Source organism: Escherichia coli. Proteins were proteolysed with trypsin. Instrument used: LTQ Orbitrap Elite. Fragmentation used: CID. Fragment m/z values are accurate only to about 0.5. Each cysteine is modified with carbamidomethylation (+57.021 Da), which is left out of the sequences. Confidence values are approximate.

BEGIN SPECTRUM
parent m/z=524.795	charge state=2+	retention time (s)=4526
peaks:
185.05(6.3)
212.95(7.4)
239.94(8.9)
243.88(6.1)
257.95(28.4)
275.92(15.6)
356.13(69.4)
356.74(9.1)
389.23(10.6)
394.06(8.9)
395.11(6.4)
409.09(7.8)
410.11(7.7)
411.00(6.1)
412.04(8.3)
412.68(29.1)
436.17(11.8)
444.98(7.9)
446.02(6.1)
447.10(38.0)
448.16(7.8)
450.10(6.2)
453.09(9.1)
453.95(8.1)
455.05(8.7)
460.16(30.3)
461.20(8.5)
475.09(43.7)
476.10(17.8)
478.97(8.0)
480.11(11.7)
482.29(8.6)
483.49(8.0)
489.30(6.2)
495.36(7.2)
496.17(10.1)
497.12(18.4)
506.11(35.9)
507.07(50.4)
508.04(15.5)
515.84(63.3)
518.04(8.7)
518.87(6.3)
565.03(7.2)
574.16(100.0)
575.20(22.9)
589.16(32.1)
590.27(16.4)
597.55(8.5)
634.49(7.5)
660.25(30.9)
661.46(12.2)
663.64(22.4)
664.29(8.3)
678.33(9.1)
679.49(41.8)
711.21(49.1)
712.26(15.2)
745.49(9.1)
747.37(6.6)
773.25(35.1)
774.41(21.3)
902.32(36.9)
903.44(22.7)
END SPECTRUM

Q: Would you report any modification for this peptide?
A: Yes, specifically cyclisation to pyroglutamate on the N-terminus.

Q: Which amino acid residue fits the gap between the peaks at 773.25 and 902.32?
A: The residue mass of glutamate (E) is 129.04, which matches the gap of 129.07.

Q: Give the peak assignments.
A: 275.92 [y2 +EK]; 389.23 [y3 +L]; 460.16 [y4 +A]; 574.16 [y5 +N]; 711.21 [y6 +H]; 356.13 [y6²⁺]; 412.68 [y7²⁺ +L]; 475.09 [b4]; 589.16 [b5 +N]; 660.25 [b6 +A]; 773.25 [b7 +L]; 902.32 [b8 +E]; 515.84 [precursor-H2O²⁺]; 461.20 [y4 13C]; 476.10 [b4 13C]; 575.20 [y5 13C]; 590.27 [b5 13C]; 712.26 [y6 13C]; 774.41 [b7 13C]; 903.44 [b8 13C]

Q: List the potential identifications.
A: (-17.03)-QLLHNALEK
How sure: 99%
Runners-up: nothing close

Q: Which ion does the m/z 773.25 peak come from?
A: You are looking at b7 at m/z 773.25, which corresponds to the first 7 residues (QLLHNAL), charge 1+.

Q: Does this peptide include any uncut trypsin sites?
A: No missed cleavages.

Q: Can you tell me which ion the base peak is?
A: The identity of the m/z 574.16 peak is y5: the last 5 residues (NALEK), charge 1+.